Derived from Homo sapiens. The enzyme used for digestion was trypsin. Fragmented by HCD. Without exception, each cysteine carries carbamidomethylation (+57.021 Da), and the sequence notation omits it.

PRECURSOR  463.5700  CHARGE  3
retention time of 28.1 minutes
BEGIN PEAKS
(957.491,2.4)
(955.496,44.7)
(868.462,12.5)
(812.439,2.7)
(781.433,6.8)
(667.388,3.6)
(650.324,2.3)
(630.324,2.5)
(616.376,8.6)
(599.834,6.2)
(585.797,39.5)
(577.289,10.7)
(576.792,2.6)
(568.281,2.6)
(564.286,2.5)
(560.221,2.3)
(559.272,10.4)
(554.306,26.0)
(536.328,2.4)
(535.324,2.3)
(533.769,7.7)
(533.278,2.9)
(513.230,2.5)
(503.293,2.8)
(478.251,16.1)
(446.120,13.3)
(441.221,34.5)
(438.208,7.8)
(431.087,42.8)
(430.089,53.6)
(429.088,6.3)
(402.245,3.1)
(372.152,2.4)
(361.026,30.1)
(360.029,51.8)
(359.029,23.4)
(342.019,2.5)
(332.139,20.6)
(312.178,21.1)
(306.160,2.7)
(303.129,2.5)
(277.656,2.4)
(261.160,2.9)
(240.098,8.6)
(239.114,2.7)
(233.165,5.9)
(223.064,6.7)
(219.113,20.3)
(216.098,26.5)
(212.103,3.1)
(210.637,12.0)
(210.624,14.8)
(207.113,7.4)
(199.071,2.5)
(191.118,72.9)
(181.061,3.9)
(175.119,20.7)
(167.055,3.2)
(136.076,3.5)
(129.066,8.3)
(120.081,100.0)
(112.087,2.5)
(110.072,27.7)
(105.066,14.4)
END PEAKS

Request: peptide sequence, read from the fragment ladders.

Charge 3+ and m/z 463.5700 put the neutral mass of the precursor at 1387.688 Da.

Start at 19.018 (water plus a proton) and follow the y series from the C-terminus:
y1 175.119: +156.101 = R
y2 312.178: +137.059 = H
y3 441.221: +129.043 = E
y4 554.306: +113.085 = L/I
y5 667.388: +113.082 = L/I
y6 781.433: +114.045 = N
y7 868.462: +87.029 = S
y8 955.496: +87.034 = S
Step from the last y ion to MH+: 433.20 = a gap that this step does not resolve

Sequence with mass gaps: [433.20 Da]SSNLLEHR. Mass does not tell L from I, so L stands for either.

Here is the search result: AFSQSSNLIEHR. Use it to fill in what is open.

AFSQ weighs 433.196, for the gap of 433.20.
Total: 1387.684 Da calculated, 1387.688 Da from the precursor.

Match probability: 99%
Explained peaks: 175.119 = y1, 312.178 = y2, 441.221 = y3, 554.306 = y4, 277.656 = y4^2+, 667.388 = y5, 781.433 = y6, 868.462 = y7, 955.496 = y8, 478.251 = y8^2+, 585.797 = y10^2+, 219.113 = b2, 533.278 = y9-H2O^2+, 533.769 = y9-NH3^2+, 576.792 = y10-H2O^2+, 577.289 = y10-NH3^2+, 650.324 = y11-H2O^2+, 191.118 = a2, 216.098 = internal SQ, 303.129 = internal SQS, 110.072 = H immonium, 112.087 = R-NH3 immonium, 120.081 = F immonium